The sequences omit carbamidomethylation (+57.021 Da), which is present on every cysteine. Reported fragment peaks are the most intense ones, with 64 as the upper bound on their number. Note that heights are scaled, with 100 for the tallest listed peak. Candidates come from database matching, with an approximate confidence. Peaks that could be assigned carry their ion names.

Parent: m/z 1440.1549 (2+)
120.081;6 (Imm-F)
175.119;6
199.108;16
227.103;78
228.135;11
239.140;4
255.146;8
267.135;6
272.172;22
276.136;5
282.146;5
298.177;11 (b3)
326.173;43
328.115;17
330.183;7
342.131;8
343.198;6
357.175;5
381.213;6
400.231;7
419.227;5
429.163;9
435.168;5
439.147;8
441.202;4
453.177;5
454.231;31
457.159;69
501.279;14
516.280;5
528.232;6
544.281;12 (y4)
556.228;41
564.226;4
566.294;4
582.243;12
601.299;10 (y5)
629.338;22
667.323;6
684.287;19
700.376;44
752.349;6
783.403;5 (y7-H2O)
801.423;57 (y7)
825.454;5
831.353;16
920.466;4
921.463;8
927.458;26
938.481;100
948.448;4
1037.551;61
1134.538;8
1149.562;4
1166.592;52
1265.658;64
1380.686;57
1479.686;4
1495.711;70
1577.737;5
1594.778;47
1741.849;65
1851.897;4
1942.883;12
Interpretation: SPIPNYFCNEESMCSFLISGPNWK via the M+2 peak
Reliability: 45%
Lower-ranked matches: SPIPNYFCN(deam)EESMCSFLISGPNWK via the M+1 peak (5%)
Deamidation and a 13C precursor both add about 1 Da.

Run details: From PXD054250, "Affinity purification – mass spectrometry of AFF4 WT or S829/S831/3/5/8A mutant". Digested with trypsin. The spectra were recorded on Orbitrap Fusion Lumos. Charge deconvolution was applied to those fragments whose charge was readable.